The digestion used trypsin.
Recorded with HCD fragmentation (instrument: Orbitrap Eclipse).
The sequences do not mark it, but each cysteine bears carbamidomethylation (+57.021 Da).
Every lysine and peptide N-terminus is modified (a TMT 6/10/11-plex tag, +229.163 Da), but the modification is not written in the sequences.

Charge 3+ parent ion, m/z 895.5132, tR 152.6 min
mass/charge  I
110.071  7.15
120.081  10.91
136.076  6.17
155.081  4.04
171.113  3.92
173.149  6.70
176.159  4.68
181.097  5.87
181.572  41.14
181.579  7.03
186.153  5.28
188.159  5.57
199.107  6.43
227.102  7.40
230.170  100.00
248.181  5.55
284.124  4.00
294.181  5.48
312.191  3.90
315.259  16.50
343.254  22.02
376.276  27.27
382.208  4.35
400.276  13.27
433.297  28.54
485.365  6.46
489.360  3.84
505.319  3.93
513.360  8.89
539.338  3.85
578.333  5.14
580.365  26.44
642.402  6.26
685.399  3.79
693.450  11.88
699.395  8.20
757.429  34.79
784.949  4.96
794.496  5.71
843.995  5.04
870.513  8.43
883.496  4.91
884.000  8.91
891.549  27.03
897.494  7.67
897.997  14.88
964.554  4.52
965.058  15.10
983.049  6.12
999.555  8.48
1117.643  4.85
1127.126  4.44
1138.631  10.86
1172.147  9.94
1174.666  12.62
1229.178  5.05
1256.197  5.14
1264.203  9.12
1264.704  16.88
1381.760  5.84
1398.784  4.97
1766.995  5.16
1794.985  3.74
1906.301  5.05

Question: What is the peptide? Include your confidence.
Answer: LGLEDLERIEIGPEPTLFGK - 0.99

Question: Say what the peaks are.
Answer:
- imm. F, 120.081
- internal GP, 155.081
- internal GL, 171.113
- internal PT-H2O, 181.097
- internal PT, 199.107
- internal PE, 227.102
- whole tag, 230.170
- internal GPE, 284.124
- internal PTL-H2O, 294.181
- internal PTL, 312.191
- a1, 315.259
- b1, 343.254
- y1, 376.276
- b2, 400.276
- y2, 433.297
- a3, 485.365
- b3, 513.360
- b8++, 578.333
- y3, 580.365
- b4, 642.402
- y4, 693.450
- b10++, 699.395
- b5, 757.429
- y5, 794.496
- b6, 870.513
- y6, 891.549
- b14++, 897.494
- b14++ isotope, 897.997
- y15++, 964.554
- b7, 999.555
- y8, 1117.643
- b8-NH3, 1138.631
- y9, 1174.666
- y11-H2O, 1398.784

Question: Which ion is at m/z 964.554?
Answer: mz=964.554; ion=y15++; description=the last 15 residues (LERIEIGPEPTLFGK), charge 2+

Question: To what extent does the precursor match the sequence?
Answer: The theoretical value, m/z 895.5140, yields a relative error of -0.9 ppm.